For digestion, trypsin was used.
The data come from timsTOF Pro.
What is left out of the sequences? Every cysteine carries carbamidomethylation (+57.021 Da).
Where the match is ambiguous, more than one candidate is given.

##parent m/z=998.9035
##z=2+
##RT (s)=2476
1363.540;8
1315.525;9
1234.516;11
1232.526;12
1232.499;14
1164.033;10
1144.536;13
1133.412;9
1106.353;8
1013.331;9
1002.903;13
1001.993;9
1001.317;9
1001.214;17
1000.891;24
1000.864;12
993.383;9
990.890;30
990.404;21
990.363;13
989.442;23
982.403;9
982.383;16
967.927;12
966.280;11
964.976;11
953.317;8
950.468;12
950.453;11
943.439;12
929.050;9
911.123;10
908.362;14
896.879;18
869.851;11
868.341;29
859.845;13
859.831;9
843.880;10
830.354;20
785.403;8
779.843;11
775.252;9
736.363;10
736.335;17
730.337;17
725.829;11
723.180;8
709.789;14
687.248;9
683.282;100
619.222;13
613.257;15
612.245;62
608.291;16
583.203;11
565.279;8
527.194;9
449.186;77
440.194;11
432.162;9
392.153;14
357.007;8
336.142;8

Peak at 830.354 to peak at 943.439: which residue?
With a residue mass of 113.084, leucine or isoleucine (L/I) matches the gap of 113.085.

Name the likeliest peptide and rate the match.
FNSETGECELFAYGGCR - confident

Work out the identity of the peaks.
y4-NH3	432.162
y4	449.186
y5	612.245
b6-NH3	619.222
y6	683.282
y12^2+	709.789
y7	830.354
y15-NH3^2+	859.845
y15^2+	868.341
y8	943.439
parent-NH3^2+	990.404
y10	1232.526